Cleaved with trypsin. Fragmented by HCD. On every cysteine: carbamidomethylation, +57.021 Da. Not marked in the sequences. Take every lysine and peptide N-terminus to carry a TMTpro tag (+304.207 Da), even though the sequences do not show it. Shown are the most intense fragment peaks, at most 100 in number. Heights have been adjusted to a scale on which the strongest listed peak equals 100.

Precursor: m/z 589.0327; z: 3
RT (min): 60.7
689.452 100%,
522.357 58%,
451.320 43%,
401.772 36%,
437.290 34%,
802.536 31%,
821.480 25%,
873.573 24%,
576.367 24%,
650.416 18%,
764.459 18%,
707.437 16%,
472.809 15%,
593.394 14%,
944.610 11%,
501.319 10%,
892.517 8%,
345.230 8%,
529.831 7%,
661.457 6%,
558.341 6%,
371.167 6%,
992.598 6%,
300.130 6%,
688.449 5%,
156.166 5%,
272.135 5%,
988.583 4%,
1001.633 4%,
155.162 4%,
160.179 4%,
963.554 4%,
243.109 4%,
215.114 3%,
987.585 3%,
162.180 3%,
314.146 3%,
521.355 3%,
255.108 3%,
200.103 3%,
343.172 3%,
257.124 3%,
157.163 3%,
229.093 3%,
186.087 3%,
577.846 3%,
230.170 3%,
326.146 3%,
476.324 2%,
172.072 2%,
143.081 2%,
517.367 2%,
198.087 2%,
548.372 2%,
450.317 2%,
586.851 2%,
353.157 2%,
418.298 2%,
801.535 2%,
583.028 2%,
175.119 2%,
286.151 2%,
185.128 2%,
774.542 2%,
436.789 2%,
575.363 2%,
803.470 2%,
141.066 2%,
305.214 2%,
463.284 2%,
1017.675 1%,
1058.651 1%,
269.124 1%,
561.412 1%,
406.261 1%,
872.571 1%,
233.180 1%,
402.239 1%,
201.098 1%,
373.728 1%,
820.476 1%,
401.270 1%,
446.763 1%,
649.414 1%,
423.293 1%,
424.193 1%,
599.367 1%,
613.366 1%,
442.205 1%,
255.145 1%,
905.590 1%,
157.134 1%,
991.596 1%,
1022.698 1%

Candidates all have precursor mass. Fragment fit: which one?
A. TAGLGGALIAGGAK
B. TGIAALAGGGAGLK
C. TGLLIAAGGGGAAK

C, i.e. TGLLIAAGGGGAAK.

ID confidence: high
Peaks accounted for: y1+ 451.320, y2+ 522.357, y3+ 593.394, y4+ 650.416, y5+ 707.437, y6+ 764.459, y7+ 821.480, y8+ 892.517, y8++ 446.763, y9+ 963.554, b1+ 406.261, b2+ 463.284, b3+ 576.367, b4+ 689.452, b5+ 802.536, b6+ 873.573, b7+ 944.610, b8+ 1001.633, b9+ 1058.651, y11-NH3++ 586.851, a3+ 548.372, a4+ 661.457, a5+ 774.542, parent-H2O+++ 583.028, internal AA 143.081, internal IA-CO 157.134, internal GGG 172.072, internal IA 185.128, internal AGG 186.087, internal AAG 200.103, internal GGGG 229.093, internal AGGG 243.109, internal AAGG 257.124, cleaved tag 305.214